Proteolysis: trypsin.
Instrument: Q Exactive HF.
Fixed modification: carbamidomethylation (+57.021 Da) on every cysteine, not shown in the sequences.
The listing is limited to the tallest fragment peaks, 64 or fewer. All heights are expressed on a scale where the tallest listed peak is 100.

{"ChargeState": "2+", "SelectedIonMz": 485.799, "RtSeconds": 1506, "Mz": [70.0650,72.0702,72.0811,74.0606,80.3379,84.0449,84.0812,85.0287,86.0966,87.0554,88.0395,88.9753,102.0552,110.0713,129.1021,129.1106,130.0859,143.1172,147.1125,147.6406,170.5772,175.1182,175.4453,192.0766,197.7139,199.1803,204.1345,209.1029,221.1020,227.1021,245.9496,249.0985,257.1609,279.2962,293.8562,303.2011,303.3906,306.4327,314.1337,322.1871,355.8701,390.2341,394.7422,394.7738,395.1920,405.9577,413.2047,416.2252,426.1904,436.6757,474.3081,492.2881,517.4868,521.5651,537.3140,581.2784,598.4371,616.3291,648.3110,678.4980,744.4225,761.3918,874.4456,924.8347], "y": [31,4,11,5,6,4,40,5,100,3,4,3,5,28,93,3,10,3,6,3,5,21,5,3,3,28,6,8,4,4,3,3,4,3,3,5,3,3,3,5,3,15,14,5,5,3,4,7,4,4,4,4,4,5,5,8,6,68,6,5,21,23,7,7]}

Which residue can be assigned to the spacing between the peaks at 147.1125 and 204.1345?
Gap of 57.0220 observed, consistent with residue mass 57.0215 for glycine (G).

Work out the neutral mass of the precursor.
969.583 Da. Working: subtract the proton mass 1.00728 from the m/z, then multiply by 2.

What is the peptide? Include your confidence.
1) LLKPESVGK - near certain

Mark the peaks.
{"y1": 147.1125, "y2": 204.1345, "y3": 303.2011, "y4": 390.2341, "y6": 616.3291, "y7": 744.4225, "y1-H2O": 129.1021, "y1-NH3": 130.0859, "a2": 199.1803, "int PE": 227.1021, "int PES": 314.1337, "int PESV": 413.2047, "imm(P)": 70.0650, "imm(V)": 72.0811, "imm(E-H2O)": 84.0449, "imm(K-NH3)": 84.0812, "imm(L/I)": 86.0966, "imm(E)": 102.0552}

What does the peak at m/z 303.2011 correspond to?
The identity of the m/z 303.2011 peak is y3: the last 3 residues (VGK), charge 1+.

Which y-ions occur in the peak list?
y1, y2, y3, y4, y6 and y7.

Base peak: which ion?
That peak, m/z 86.0966, is imm(L/I): the immonium ion of leucine or isoleucine.